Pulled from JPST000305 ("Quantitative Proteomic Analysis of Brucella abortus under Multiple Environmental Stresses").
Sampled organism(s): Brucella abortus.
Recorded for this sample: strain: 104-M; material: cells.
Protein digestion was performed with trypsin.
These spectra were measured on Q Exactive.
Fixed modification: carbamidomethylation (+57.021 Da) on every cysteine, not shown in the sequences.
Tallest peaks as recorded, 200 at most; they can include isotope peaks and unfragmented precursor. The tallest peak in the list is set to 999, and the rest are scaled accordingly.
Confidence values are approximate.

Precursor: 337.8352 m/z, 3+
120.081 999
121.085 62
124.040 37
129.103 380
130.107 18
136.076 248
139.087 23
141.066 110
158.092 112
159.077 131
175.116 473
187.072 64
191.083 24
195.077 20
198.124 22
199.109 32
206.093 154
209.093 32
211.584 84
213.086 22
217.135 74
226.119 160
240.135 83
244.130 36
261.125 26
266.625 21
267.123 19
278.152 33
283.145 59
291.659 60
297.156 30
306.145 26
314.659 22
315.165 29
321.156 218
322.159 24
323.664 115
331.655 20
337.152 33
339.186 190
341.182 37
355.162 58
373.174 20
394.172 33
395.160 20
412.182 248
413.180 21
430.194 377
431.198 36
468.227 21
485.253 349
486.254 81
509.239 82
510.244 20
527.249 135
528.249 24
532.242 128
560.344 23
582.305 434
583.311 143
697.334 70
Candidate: GEKDPFYR (99%)
Molecular formula: C46H66N12O14; Precursor error: +1.6 ppm; Intensity explained: 70%; Cleavages seen: 5 of 7; Species: Brucella abortus
Fragment matches: 175.116 [y1], 485.253 [y3], 582.305 [y4], 291.659 [y4^2], 697.334 [y5], 187.072 [b2], 315.165 [b3], 430.194 [b4], 527.249 [b5], 158.092 [y1-NH3], 321.156 [y2-NH3], 468.227 [y3-NH3], 283.145 [y4-NH3^2], 297.156 [b3-H2O], 412.182 [b4-H2O], 509.239 [b5-H2O], 159.077 [a2], 213.086 [internal-DP], 244.130 [internal-KD], 341.182 [internal-KDP], 355.162 [internal-EKD-H2O], 373.174 [internal-EKD], 120.081 [imm(F)], 136.076 [imm(Y)], 121.085 [imm(F) iso1], 322.159 [y2-NH3 iso1], 431.198 [b4 iso1], 486.254 [y3 iso1], 510.244 [b5-H2O iso1], 528.249 [b5 iso1], 583.311 [y4 iso1]